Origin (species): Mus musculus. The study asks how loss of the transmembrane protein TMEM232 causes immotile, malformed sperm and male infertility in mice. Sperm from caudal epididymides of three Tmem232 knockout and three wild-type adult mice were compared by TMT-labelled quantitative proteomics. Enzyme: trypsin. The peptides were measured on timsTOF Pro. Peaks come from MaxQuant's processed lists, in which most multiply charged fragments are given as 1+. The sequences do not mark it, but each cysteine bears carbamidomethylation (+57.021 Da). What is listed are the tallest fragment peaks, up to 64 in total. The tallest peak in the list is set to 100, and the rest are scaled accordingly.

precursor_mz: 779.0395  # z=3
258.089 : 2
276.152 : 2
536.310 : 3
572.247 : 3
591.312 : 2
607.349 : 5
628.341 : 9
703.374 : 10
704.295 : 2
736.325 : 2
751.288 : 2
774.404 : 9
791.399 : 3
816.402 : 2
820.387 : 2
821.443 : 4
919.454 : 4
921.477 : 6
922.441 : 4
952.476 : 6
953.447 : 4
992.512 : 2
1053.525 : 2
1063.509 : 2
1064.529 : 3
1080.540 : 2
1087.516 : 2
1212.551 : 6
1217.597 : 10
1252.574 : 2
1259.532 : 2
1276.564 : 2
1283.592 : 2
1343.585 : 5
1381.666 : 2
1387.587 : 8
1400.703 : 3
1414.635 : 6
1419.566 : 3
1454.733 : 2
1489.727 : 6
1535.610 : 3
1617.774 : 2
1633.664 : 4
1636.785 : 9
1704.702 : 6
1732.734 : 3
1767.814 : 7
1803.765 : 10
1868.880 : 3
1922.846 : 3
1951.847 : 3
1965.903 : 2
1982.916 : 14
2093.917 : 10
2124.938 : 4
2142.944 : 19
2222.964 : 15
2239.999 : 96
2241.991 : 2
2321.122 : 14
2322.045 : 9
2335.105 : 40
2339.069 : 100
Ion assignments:
| m/z | ion |
|---|---|
| 703.374 | y7 |
| 774.404 | y8 +A |
| 921.477 | y9 +F |
| 992.512 | y10 +A |
| 1283.592 | y12 +CM |
| 2093.917 | y19 |
| 816.402 | b7 |
| 953.447 | b8 +H |
| 1212.551 | b10 +VC |
| 1343.585 | b11 +M |
| 1414.635 | b12 +A |
| 628.341 | y6-18 |
| 1732.734 | y16-17 |
| 2142.944 | b20-18 |
| 2335.105 | prec |
Leading candidate: KICALDDHVCMAFAGLTADAR
Estimated confidence: 90%
PTMs: only the fixed ones; Error: +2.0 ppm; Protein match: Proteasome subunit alpha type-8 (Psma8, Q9CWH6); Protein's organism: Mus musculus; Residues the ladder does not order: K1-I2, C3-D7, G15-R21